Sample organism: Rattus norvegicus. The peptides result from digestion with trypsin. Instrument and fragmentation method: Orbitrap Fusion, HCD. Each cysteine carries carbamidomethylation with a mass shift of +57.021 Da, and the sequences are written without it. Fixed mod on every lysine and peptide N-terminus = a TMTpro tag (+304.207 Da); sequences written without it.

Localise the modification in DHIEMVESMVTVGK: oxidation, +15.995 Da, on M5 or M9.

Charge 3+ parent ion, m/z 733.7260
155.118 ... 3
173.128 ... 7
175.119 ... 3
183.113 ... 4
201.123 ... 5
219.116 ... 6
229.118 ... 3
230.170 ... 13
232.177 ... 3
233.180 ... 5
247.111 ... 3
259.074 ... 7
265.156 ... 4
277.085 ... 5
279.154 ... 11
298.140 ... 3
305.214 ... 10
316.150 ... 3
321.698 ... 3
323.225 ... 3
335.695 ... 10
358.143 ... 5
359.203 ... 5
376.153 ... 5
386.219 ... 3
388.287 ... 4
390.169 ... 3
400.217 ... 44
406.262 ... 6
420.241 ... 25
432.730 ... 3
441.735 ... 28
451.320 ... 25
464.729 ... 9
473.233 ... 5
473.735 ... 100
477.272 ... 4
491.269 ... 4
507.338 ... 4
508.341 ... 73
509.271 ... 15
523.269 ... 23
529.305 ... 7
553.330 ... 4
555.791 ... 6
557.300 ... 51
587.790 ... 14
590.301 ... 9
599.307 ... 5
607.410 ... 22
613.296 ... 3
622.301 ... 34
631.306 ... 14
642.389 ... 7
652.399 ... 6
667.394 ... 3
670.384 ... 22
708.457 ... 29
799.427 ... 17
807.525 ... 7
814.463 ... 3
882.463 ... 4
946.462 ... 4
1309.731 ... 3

When tested against b5++ at 473.735, b6++ at 523.269 and b7++ at 587.790, the placement at M5 holds and the placement at M9 does not. M5 is the site: DHIEM[Oxidation]VESMVTVGK.

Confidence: 99%
Assignments: 473.735 (b5++), 508.341 (y2), 557.300 (b2), 400.217 (b4++), 622.301 (b8-H2O++), 708.457 (y4), 451.320 (y1), 420.241 (b1), 523.269 (b6++), 670.384 (b3), 607.410 (y3), 799.427 (b4), 587.790 (b7++), 631.306 (b8++), 279.154 (b2++), 335.695 (b3++), 305.214 (intact tag), 464.729 (b5-H2O++), 642.389 (a3), 529.305 (a2), 259.074 (internal EM[Oxidation]-H2O), 807.525 (y5), 173.128 (internal VT-CO), 219.116 (internal M[Oxidation]V-CO), 277.085 (internal EM[Oxidation]), 358.143 (internal EM[Oxidation]V-H2O), 376.153 (internal EM[Oxidation]V), 201.123 (internal VT), 946.462 (b5), 183.113 (internal VT-H2O), 882.463 (b5-CH4SO), 316.150 (internal VES), 247.111 (internal M[Oxidation]V), 229.118 (internal VE), 298.140 (internal VES-H2O), 390.169 (internal IEM[Oxidation])